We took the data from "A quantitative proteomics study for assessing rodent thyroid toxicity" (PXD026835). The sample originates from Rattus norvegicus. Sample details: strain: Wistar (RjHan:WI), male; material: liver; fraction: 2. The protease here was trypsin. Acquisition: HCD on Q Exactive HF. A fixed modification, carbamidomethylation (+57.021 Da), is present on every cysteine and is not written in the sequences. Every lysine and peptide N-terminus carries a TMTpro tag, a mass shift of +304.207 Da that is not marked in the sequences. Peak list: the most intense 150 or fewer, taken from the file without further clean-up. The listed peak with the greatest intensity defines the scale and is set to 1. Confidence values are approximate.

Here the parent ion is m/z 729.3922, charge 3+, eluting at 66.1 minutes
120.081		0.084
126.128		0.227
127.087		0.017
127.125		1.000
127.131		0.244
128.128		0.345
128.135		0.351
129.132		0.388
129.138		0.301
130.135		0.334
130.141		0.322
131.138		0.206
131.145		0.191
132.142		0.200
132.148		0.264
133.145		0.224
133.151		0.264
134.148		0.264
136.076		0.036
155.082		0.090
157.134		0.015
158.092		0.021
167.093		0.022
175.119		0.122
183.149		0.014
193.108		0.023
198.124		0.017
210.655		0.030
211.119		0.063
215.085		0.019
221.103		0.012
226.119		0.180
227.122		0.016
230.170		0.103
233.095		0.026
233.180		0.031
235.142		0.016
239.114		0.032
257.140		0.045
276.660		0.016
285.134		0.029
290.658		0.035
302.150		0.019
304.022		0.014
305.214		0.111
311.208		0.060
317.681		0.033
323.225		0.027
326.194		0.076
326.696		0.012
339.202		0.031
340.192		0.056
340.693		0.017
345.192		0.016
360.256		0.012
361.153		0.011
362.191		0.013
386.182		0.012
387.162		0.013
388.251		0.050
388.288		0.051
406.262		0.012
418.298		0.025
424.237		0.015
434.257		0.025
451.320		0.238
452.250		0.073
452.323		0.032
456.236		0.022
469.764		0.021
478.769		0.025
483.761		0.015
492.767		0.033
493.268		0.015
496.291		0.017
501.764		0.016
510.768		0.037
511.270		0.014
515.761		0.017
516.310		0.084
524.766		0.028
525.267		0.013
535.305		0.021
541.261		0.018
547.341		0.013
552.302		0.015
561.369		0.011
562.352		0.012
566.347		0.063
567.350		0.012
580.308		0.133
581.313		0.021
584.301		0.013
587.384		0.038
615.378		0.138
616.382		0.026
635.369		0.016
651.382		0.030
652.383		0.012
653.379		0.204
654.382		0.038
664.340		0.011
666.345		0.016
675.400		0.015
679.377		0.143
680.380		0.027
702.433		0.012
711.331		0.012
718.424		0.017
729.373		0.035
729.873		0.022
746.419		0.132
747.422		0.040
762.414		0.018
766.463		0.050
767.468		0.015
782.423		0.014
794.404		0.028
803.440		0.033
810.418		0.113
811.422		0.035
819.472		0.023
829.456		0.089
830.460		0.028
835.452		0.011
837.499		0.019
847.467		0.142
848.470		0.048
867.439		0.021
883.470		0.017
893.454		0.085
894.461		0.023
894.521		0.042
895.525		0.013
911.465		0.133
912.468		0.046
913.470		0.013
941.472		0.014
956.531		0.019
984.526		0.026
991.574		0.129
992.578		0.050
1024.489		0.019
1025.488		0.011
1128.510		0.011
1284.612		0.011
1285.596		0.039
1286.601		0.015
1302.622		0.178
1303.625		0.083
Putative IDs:
  M[Oxidation]QVMTHFPGAISDK: secure
Mods: oxidation on M1 | Theoretical neutral mass: 2185.1521 Da | Precursor error: +1.2 ppm | Cleavages seen: 13 of 13 | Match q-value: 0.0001 | Protein: D-beta-hydroxybutyrate dehydrogenase, mitochondrial (Bdh1, P29147) | Position in protein: 326-339 | Taxon: Rattus norvegicus | Measured neutral mass: 2185.155 Da
Peaks accounted for:
mz,ion
120.081,imm F
126.128,reporter ion
127.125,reporter ion
127.131,reporter ion
128.128,reporter ion
128.135,reporter ion
129.132,reporter ion
129.138,reporter ion
130.135,reporter ion
130.141,reporter ion
131.138,reporter ion
131.145,reporter ion
132.142,reporter ion
132.148,reporter ion
133.145,reporter ion
133.151,reporter ion
134.148,reporter ion
226.119,int(PGA)
227.122,int(PGA)+i
302.150,int(FPG)
305.214,whole tag
339.202,int(PGAI)
386.182,int(THF)
451.320,y1
452.250,b1
452.323,y1+i
496.291,y7^2
515.761,b6-H2O^2
516.310,b2-CH4SO
524.766,b6^2
525.267,b6^2+i
541.261,int(PGAISD)
566.347,y2
567.350,y2+i
580.308,b2
581.313,b2+i
615.378,b3-CH4SO
616.382,b3-CH4SO+i
635.369,y3-H2O
651.382,a3
652.383,a3+i
653.379,y3
654.382,y3+i
679.377,b3
680.380,b3+i
746.419,b4-CH4SO
747.422,b4-CH4SO+i
766.463,y4
767.468,y4+i
782.423,a4
810.418,b4
811.422,b4+i
837.499,y5
847.467,b5-CH4SO
848.470,b5-CH4SO+i
883.470,a5
893.454,b5-H2O
894.461,b5-H2O+i
894.521,y6
895.525,y6+i
911.465,b5
912.468,b5+i
913.470,b5+2i
984.526,b6-CH4SO
991.574,y7
992.578,y7+i
Probably mixed in: ETMQFLNDR [z=2] - y1 175.119, b2 535.305, y5 664.340, b3 666.345, b4 794.404, b5 941.472, y8 1024.489